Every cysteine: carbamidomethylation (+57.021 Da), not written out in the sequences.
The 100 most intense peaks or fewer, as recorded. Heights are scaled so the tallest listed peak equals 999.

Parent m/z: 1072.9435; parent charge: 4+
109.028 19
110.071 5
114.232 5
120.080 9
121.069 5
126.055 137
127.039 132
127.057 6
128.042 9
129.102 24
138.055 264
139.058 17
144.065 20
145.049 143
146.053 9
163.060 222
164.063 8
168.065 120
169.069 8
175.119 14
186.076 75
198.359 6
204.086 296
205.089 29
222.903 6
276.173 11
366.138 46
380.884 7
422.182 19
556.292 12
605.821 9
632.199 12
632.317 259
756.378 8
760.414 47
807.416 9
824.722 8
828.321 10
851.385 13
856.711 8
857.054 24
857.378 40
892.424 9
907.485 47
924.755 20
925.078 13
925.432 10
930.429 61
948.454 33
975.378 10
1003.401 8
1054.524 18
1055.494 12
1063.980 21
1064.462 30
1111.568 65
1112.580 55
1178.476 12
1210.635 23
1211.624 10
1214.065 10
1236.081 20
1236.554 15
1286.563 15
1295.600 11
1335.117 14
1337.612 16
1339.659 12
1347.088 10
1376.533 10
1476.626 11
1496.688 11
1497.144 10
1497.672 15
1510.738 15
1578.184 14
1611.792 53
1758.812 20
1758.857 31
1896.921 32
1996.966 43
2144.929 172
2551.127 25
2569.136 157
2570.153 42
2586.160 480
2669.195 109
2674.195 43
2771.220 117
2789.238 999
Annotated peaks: 175.119 is y1, 422.182 is y3, 632.317 is y5, 760.414 is y6, 907.485 is y7, 1111.568 is y9, 556.292 is y9²⁺, 1210.635 is y10, 1510.738 is y13, 1611.792 is y14, 1758.857 is y15, 948.454 is y16²⁺, 1996.966 is y17, 1236.081 is y22²⁺, 828.321 is b8, 1376.533 is b13, 138.055 is HexNAc fragment, 144.065 is HexNAc fragment, 168.065 is HexNAc-2H2O, 186.076 is HexNAc-H2O, 204.086 is HexNAc, 366.138 is HexHexNAc, 930.429 is Y1³⁺, 2586.160 is Y0, 2789.238 is Y1, 276.173 is internal FK, 139.058 is HexNAc fragment M+1, 169.069 is HexNAc-2H2O M+1, 205.089 is HexNAc M+1, 1112.580 is y9 M+1
Peptide call: DSSGN[+1702.5813]ETHFTGNEVGFFKPISCR - fairly high, 90%
Monoisotopic mass: 4287.7418 Da | Precursor neutral mass: 4287.745 Da

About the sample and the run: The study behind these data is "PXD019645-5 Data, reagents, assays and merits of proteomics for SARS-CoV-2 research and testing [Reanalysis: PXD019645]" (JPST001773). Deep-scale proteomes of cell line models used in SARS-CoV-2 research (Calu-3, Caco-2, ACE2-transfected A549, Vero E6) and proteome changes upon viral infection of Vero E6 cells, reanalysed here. Enzyme: trypsin. Instrument = Orbitrap Fusion Lumos.